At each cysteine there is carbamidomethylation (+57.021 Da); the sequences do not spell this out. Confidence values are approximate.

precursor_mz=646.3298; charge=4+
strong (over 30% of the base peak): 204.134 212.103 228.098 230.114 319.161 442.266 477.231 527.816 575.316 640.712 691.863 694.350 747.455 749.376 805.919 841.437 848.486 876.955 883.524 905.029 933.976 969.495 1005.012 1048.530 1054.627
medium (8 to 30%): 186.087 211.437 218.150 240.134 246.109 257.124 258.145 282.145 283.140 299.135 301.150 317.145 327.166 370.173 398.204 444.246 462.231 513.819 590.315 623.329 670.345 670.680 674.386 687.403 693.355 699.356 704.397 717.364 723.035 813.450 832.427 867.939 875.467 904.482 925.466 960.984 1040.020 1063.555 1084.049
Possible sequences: {"GLSSAASAANAAIDHVRDWVLGTN[+0.9840]GK": "secure, 98%"}
Elemental formula: C110H176N34O38
Bonds covered: 17 of 25
Species: Cupriavidus necator
Residues whose order the peaks leave open: G1-S3, S4-A5, V16-D18, W19-V20, G22-T23, G25-K26
Labelled peaks: 933.976 is y17++ | 969.495 is y18++ | 841.437 is y15++ | 204.134 is y2 | 228.098 is internal-SSA-H2O | 876.955 is y16++ | 805.919 is y14++ | 1048.530 is y20++ | 1005.012 is y19++ | 477.231 is y5 | 691.863 is y12++ | 230.114 is y5-H2O++ | 749.376 is y13++ | 319.161 is y3 | 1084.049 is y21++ | 590.315 is y6 | 258.145 is b3 | 723.035 is y21+++ | 699.356 is y20+++ | 246.109 is internal-SSA | 327.166 is b4-H2O | 240.134 is b3-H2O | 670.680 is y19+++ M+1 | 317.145 is internal-SSAA | 925.466 is y17-NH3++ | 1040.020 is y20-NH3++ | 301.150 is y3-H2O | 398.204 is b5-H2O | 670.345 is y19+++ | 832.427 is y15-H2O++ | 186.087 is internal-AN | 875.467 is y8 | 960.984 is y18-NH3++ | 257.124 is internal-AAN | 623.329 is y11++

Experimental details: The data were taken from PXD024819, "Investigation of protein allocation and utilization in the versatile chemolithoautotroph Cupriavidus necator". The sample is from Cupriavidus necator H16. Experimental condition: strain: H16 (DSM 428); genome: GCA_000009285.2; material: whole cells; setting: chemostat steady state; medium: minimal medium, ammonium limitation (fructose carbon source); dilution rate: 0.25 per hour. For digestion, trypsin was used. The mass spectrometer used was Q Exactive HF, with HCD as the fragmentation method.